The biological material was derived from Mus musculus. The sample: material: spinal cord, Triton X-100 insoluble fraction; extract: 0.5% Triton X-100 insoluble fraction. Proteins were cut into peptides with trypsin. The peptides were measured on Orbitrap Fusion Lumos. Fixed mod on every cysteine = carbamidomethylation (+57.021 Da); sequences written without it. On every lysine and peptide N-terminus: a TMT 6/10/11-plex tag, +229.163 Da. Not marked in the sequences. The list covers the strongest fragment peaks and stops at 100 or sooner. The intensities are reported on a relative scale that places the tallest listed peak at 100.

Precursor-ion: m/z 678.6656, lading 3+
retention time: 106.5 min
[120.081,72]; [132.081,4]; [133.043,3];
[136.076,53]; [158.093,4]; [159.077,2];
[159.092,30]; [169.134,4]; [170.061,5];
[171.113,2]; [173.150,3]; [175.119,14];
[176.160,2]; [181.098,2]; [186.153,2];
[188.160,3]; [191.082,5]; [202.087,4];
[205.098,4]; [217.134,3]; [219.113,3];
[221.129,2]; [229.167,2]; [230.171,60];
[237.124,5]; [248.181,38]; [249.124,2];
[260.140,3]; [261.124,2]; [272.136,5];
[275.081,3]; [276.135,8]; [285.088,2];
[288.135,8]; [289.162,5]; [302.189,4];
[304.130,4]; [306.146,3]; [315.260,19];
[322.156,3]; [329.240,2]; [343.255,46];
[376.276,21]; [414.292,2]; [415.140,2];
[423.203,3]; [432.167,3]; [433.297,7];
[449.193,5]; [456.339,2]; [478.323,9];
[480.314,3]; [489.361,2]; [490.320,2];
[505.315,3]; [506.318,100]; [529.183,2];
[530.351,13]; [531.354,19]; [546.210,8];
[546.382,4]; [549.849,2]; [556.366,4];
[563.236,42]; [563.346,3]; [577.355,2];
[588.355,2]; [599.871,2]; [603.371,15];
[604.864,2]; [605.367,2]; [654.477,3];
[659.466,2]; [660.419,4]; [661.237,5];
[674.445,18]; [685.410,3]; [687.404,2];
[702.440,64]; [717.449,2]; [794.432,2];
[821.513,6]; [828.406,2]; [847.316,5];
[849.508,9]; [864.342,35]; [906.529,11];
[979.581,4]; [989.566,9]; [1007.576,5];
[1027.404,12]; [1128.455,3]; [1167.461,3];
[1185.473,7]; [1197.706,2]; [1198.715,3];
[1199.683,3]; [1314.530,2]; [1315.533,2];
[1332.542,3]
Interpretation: IYPVFGTYWDNCNR (99%)
Formula: C91[13C]4H133N22[15N]O25S
Theoretical neutral mass: 2032.9668 Da
Bond coverage: 12 of 13
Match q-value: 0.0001
Protein match: Tubulointerstitial nephritis antigen-like (Tinagl1, Q99JR5)
Location: 110-123
Observed mass: 2032.975 Da
Peak assignments: immonium F 120.081, immonium C(cam) 133.043, immonium Y 136.076, y1-NH3 158.093, internal GT 159.077, immonium W 159.092, y1 175.119, internal FG 205.098, whole tag 230.171, internal YP 261.124, y2-NH3 272.136, internal NC 275.081, internal FGT-H2O 288.135, y2 289.162, internal FGT 306.146, a1 315.260, b1 343.255, y3-NH3 432.167, y3 449.193, a2 478.323, b2 506.318, y4-NH3 546.210, y4 563.236, b3 603.371, y5-NH3 661.237, a4 674.445, b4 702.440, a5 821.513, y6-NH3 847.316, b5 849.508, y6 864.342, b6 906.529, a7 979.581, b7-H2O 989.566, b7 1007.576, y7 1027.404, y8 1128.455, y9-H2O 1167.461, y9 1185.473, y10-H2O 1314.530, y10-H2O 13C 1315.533, y10 1332.542